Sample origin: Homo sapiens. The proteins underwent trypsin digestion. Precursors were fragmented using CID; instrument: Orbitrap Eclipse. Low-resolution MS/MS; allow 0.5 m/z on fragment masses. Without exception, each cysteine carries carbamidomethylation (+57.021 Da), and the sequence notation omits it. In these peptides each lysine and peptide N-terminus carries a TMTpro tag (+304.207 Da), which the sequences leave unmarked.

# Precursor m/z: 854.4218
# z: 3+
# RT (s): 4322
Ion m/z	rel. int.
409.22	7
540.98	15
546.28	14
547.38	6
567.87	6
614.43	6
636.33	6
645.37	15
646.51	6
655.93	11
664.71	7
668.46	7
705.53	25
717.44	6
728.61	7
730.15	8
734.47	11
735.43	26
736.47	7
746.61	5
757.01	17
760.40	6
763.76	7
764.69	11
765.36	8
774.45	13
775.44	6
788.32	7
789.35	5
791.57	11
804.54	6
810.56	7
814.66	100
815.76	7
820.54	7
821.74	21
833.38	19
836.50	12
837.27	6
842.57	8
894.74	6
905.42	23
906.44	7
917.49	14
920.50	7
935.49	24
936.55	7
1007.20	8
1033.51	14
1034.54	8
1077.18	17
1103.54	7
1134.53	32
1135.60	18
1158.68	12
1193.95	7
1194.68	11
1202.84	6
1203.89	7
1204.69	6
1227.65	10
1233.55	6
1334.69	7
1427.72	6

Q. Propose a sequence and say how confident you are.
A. EDSVLSYETVTQMEVHYAR
Estimated probability: 99%

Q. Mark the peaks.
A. 409.22 -> y3, 546.28 -> y4, 547.38 -> y4 13C, 567.87 -> y9^2+, 636.33 -> b3, 645.37 -> y5, 646.51 -> y5 13C, 655.93 -> b9-18^2+, 705.53 -> b10-18^2+, 717.44 -> b4-18, 735.43 -> b4, 736.47 -> b4 13C, 765.36 -> b11^2+, 774.45 -> y6, 775.44 -> y6 13C, 905.42 -> y7, 906.44 -> y7 13C, 917.49 -> b6-18, 935.49 -> b6, 936.55 -> b6 13C, 1007.20 -> y17^2+, 1033.51 -> y8, 1034.54 -> y8 13C, 1077.18 -> b16^2+, 1134.53 -> y9, 1135.60 -> y9 13C, 1158.68 -> b17^2+, 1227.65 -> b8, 1233.55 -> y10, 1334.69 -> y11, 1427.72 -> b10

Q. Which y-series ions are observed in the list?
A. y3, y4, y5, y6, y7, y8, y9, y10, y11 and y17.

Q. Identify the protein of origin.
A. Disks large homolog 4 (DLG4, P78352), residues 517 to 535.

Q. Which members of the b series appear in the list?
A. b3, b4, b6, b8, b10, b11, b16 and b17.